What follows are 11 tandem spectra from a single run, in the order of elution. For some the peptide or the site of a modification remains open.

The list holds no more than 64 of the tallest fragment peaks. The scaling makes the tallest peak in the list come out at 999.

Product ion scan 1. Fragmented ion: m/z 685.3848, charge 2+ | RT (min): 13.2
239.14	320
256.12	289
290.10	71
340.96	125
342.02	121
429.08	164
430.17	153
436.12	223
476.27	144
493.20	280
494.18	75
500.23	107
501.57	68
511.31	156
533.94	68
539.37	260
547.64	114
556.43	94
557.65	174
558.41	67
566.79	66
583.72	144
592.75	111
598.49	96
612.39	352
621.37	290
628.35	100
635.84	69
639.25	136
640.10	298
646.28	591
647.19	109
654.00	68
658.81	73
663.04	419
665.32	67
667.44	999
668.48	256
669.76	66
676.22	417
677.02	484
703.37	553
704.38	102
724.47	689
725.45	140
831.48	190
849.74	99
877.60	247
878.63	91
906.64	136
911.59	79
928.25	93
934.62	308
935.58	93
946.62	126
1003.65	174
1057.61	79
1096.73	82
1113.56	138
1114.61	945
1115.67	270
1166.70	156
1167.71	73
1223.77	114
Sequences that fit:
#1 VRPSVK(+57.02)PIC(+57.02)EK (likely, 70%)
Fragment assignments:
436.12,y3
646.28,y5
831.48,y6
1114.61,y9
635.84,y10++
256.12,b2
539.37,b5
724.47,b6
934.62,b8
1223.77,b10
612.39,b10++
628.35,y5-H2O
239.14,b2-NH3
511.31,a5
906.64,a8
676.22,p-H2O++
647.19,y5 isotope
725.45,b6 isotope
935.58,b8 isotope
1115.67,y9 isotope

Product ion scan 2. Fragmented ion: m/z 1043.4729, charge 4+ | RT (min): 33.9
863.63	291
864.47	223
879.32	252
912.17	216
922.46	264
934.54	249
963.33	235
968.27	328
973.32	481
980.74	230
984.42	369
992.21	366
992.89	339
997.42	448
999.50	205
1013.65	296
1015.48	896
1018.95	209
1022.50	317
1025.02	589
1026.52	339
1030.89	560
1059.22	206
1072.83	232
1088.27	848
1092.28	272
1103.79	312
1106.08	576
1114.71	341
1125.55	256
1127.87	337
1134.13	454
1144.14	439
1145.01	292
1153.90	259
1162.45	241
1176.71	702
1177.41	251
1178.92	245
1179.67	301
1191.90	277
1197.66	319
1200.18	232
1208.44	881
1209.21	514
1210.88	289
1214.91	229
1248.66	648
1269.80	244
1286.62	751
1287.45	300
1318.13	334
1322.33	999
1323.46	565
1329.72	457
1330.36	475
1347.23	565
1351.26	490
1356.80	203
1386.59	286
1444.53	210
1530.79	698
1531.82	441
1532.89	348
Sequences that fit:
#1 NAENNTEHSTVSDKSEAEQSQQ(+0.98)PKPYFTTGANQSETSK (long shot, 20%)
#2 NAENNTEHSTVSDKSEAEQ(+0.98)SQQPKPYFTTGANQSETSK (long shot, 15%)
#3 NAENNTEHSTVSDKSEAEQSQQPKPYFTTGAN(+0.98)QSETSK (long shot, 15%)
#4 NAENNTEHSTVSDKSEAEQSQ(+0.98)QPKPYFTTGANQSETSK (long shot, 15%)
Fragment assignments, taking the likeliest candidate:
1022.50,y10
1530.79,y14
1114.71,y20++
1178.92,y21++
1214.91,y22++
1386.59,y25++
1444.53,y26++
1059.22,y29+++
1176.71,y32+++
997.42,b9
1197.66,b11
1144.14,b21++
1208.44,b22++
1531.82,y14 isotope

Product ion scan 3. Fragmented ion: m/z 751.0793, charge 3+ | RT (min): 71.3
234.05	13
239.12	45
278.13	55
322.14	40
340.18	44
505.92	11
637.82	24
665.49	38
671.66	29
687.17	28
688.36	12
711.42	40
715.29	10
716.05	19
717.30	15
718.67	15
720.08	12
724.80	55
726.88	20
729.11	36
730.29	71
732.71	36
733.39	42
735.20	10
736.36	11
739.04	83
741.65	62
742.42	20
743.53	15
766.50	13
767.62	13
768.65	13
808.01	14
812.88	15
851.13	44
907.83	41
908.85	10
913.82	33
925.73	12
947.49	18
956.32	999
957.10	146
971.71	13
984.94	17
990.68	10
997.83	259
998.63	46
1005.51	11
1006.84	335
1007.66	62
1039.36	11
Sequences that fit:
#1 THTPLSELPEGSIIGTSSLRR (very likely, 85%)
#2 THTPLSQLPEGSIIGTSSLRR picked at isotope +1 (long shot, 5%)
Intensity explained: 57% | Bond coverage: 2 of 20 | Residues whose order the peaks leave open: T1-H2, P4-R21
Fragment assignments, taking the likeliest candidate:
956.32,y18++
1006.84,y19++
239.12,b2
340.18,b3
997.83,y19-H2O++
322.14,b3-H2O

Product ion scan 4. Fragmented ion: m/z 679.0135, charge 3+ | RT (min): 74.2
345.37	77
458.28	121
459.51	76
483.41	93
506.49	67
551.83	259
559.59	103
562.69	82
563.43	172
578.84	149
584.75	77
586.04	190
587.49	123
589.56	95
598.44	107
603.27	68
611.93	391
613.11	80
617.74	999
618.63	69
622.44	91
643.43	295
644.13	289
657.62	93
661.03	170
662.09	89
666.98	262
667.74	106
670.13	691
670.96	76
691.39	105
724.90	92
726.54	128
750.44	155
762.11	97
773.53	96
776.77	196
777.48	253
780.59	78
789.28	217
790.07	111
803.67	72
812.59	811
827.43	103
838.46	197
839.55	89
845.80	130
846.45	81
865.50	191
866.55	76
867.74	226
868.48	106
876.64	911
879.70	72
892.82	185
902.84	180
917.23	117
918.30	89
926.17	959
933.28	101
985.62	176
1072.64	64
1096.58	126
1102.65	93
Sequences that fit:
#1 AIVQATTH(+57.02)YQDYELIGR (likely, 70%)
Fragment assignments:
345.37,y3
458.28,y4
587.49,y5
750.44,y6
865.50,y7
578.84,y9++
726.54,y11++
776.77,y12++
812.59,y13++
876.64,y14++
584.75,y14+++
926.17,y15++
617.74,y15+++
483.41,b5
879.70,b8
586.04,b10++
643.43,b11++
724.90,b12++
789.28,b13++
845.80,b14++
902.84,b15++
780.59,b13-H2O++
866.55,y7 isotope

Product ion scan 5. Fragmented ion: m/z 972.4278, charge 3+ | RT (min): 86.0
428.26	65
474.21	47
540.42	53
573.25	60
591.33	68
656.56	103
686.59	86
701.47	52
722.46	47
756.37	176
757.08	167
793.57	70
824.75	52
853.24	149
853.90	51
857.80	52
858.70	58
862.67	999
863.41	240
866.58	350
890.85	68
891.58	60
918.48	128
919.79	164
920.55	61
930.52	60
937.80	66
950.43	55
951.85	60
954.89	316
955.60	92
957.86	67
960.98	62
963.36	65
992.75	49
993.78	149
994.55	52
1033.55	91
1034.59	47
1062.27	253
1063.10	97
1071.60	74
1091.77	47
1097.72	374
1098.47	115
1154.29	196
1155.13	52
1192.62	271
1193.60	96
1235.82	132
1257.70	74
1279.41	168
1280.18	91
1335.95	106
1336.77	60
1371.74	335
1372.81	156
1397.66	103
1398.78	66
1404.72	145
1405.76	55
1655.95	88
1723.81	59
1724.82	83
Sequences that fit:
#1 (+57.02)-TSLSYIAHFDPDAENESDENRYER (likely, 70%)
Fragment assignments:
866.58,y6
656.56,y10++
756.37,y12++
1723.81,y14
862.67,y14++
993.78,y16++
1062.27,y17++
1097.72,y18++
1154.29,y19++
1235.82,y20++
1279.41,y21++
1335.95,y22++
890.85,y22+++
722.46,b6
793.57,b7
930.52,b8
1192.62,b10
1404.72,b12
963.36,y7-H2O
428.26,b4-H2O
591.33,b5-H2O
853.24,y21+++ or y14-H2O++
919.79,y15++ or y23+++
1193.60,b10 isotope
1405.76,b12 isotope

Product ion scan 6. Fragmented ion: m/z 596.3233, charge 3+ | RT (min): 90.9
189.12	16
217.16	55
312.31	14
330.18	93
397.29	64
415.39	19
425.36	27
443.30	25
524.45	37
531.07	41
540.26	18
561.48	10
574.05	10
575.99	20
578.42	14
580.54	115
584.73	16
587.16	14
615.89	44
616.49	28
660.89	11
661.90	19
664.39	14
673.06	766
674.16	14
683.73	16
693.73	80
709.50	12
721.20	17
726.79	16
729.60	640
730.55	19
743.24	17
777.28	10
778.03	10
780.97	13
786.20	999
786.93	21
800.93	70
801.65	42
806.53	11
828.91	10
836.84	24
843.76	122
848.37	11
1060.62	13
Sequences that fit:
#1 TDLINAVAEQADLTK(+57.02)K (long shot, 20%)
#2 TDLINAVAE(+57.02)QADLTKK (long shot, 10%)
#3 TDLINAVAEQAD(+57.02)LTKK (long shot, 5%)
Fragment assignments, taking the likeliest candidate:
531.07,y9++
580.54,y10++
615.89,y11++
673.06,y12++
729.60,y13++
786.20,y14++
524.45,y14+++
843.76,y15++
217.16,b2
330.18,b3
443.30,b4
425.36,b4-H2O

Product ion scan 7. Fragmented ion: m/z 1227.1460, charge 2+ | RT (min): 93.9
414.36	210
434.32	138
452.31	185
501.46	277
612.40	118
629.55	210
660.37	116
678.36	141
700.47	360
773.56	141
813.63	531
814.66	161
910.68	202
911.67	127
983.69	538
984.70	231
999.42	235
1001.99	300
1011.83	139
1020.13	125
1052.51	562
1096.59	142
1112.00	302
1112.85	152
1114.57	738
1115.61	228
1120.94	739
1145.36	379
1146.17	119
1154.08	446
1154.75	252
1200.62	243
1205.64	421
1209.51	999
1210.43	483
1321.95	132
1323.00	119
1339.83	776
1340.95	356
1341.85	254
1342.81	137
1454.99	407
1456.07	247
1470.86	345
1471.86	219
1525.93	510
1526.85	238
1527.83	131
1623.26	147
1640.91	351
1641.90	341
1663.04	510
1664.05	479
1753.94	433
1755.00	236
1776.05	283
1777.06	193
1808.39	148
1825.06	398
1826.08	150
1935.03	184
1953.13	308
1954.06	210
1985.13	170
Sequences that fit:
#1 GGVHTPELHADNLEGILAQSPGLK (near certain, 99%)
Intensity explained: 71% | Bond coverage: 15 of 23 | Residues whose order the peaks leave open: G1-V3, P6-E7, N12-E14, P21-K24
Fragment assignments:
414.36,y4
501.46,y5
629.55,y6
700.47,y7
813.63,y8
983.69,y10
1339.83,y13
1454.99,y14
1525.93,y15
1663.04,y16
1776.05,y17
1052.51,y20++
1120.94,y21++
452.31,b5
678.36,b7
1114.57,b11
1470.86,b14
1527.83,b15
1640.91,b16
1753.94,b17
1825.06,b18
1953.13,b19
612.40,y6-NH3
1985.13,y19-NH3
434.32,b5-H2O
660.37,b7-H2O
773.56,b8-H2O
910.68,b9-H2O
1096.59,b11-H2O
1935.03,b19-H2O
814.66,y8 isotope
911.67,b9-H2O isotope
984.70,y10 isotope
1115.61,b11 isotope
1340.95,y13 isotope
1456.07,y14 isotope
1471.86,b14 isotope
1526.85,y15 isotope
1641.90,b16 isotope
1664.05,y16 isotope
1755.00,b17 isotope
1777.06,y17 isotope
1826.08,b18 isotope
1954.06,b19 isotope

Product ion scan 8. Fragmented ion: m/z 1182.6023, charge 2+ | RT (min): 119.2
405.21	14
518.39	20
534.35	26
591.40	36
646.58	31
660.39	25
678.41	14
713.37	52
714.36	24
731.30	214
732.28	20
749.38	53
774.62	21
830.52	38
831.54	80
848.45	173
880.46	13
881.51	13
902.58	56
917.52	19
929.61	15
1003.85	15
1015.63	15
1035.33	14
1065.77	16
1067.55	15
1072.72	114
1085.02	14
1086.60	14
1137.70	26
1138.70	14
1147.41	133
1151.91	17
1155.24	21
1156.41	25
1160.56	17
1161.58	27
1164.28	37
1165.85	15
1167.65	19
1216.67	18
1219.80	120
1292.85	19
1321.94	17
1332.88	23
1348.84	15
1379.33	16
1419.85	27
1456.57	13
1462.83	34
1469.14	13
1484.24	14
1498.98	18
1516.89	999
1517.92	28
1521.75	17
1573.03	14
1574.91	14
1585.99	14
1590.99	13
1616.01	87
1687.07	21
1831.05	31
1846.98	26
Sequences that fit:
#1 (+57.02)-TFVEGSAVPSLFGIQQGASGQAR (likely, 70%)
Fragment assignments:
518.39,y5
646.58,y7
774.62,y8
902.58,y9
1015.63,y10
1072.72,y11
1219.80,y12
1332.88,y13
1419.85,y14
1516.89,y15
1616.01,y16
1687.07,y17
1831.05,y19
534.35,b4
591.40,b5
749.38,b7
848.45,b8
1462.83,b14
1846.98,b18
660.39,b6-H2O
731.30,b7-H2O
830.52,b8-H2O
831.54,b8-NH3
732.28,b7-H2O isotope
1517.92,y15 isotope

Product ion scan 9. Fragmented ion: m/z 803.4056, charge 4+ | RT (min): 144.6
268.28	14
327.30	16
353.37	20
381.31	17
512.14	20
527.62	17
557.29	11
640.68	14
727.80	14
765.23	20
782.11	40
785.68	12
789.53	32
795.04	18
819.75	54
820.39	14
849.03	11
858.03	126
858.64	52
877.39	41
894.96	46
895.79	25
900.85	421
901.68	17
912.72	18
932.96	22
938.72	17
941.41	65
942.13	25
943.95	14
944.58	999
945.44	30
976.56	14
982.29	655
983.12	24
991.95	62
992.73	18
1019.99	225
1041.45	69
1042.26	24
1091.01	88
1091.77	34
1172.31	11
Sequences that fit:
#1 GPLLMQDIYFLEQMSQFDREVIPERR (very likely, 90%)
Intensity explained: 74% | Bond coverage: 7 of 25 | Residues whose order the peaks leave open: G1-P2, I8-Y9, F10-R26
Fragment assignments:
1091.01,y17++
819.75,y19+++
858.03,y20+++
900.85,y21+++
944.58,y22+++
982.29,y23+++
1019.99,y24+++

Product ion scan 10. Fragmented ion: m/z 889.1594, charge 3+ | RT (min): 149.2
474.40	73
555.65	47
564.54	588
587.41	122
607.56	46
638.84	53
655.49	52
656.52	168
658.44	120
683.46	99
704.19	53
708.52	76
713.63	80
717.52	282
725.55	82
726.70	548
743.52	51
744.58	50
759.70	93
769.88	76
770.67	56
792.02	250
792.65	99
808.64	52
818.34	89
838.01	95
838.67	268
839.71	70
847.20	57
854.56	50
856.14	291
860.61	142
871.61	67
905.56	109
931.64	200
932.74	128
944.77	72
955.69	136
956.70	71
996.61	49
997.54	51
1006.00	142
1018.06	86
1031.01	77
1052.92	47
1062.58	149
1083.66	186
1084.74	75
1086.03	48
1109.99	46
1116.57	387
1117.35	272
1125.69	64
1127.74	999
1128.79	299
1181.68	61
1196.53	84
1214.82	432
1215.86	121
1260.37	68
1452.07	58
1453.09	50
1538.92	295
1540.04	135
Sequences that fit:
#1 (+57.02)-GIDSLLSIVQMPGGIPVATTAIGAAGAK (toss-up, 45%)
#2 (+57.02)-GLDSLLSIVQMPGGIPVATTAIGAAGAK (long shot, 20%)
Fragment assignments, taking the likeliest candidate:
474.40,y6
587.41,y7
658.44,y8
759.70,y9
860.61,y10
931.64,y11
1127.74,y13
564.54,y13++
726.70,y17++
792.02,y18++
856.14,y19++
905.56,y20++
1006.00,y22++
1062.58,y23++
656.52,b6
743.52,b7
955.69,b9
1083.66,b10
1214.82,b11
713.63,b14++
1538.92,b15
818.34,b16++
1196.53,b25++
1260.37,b27++
717.52,y17-H2O++
847.20,y19-H2O++
725.55,b7-H2O
1116.57,b23-H2O++
932.74,y11 isotope
956.70,b9 isotope
1084.74,b10 isotope
1128.79,y13 isotope
1215.86,b11 isotope
1540.04,b15 isotope

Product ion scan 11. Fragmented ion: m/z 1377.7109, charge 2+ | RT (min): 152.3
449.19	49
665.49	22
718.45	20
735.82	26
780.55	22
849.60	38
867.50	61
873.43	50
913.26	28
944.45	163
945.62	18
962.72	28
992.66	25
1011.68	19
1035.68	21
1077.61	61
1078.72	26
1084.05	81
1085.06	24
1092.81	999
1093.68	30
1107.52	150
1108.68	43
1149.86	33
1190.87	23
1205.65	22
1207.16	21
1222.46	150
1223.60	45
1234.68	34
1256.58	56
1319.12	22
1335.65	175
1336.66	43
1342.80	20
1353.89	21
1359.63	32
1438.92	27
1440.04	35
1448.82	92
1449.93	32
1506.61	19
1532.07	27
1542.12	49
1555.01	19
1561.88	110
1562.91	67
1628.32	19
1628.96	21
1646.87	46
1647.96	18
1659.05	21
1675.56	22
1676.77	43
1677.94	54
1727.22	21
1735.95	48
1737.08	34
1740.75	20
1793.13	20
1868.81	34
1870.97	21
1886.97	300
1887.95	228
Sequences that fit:
#1 LEVLDPSLPIDLIIDYAHTADGMNK picked at isotope +1 (near certain, 99%)
Intensity explained: 76% | Bond coverage: 11 of 24 | Species: Staphylococcus aureus | Residues whose order the peaks leave open: L1-D5, P6-L8, P9-I10, H18-D21, G22-K25
Fragment assignments:
449.19,y4
873.43,y8
944.45,y9
1107.52,y10
1222.46,y11
1335.65,y12
1448.82,y13
1561.88,y14
1676.77,y15
1886.97,y17
1092.81,y20++
867.50,b8
1077.61,b10
1646.87,b15
849.60,b8-H2O
1628.96,b15-H2O
1084.05,y20-H2O++ or y20-NH3++
945.62,y9 isotope
1078.72,b10 isotope
1108.68,y10 isotope
1223.60,y11 isotope
1336.66,y12 isotope
1449.93,y13 isotope
1562.91,y14 isotope
1647.96,b15 isotope
1677.94,y15 isotope
1887.95,y17 isotope

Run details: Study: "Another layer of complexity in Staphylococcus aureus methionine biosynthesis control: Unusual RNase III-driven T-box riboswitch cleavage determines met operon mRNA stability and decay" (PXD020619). The sample material stems from Staphylococcus aureus subsp. aureus str. Newman. Recorded for this sample: strain: Newman; material: cells; medium: chemically defined medium without methionine; treatment: methionine addition after methionine deprivation; dose: 10 mM methionine; time: 240 min after methionine addition; method: Orbitrap Elite, label-free. Peptides were generated by digestion with trypsin. Peptide fragmentation: CID. Fragments were measured at unit resolution, so match them within 0.5 m/z.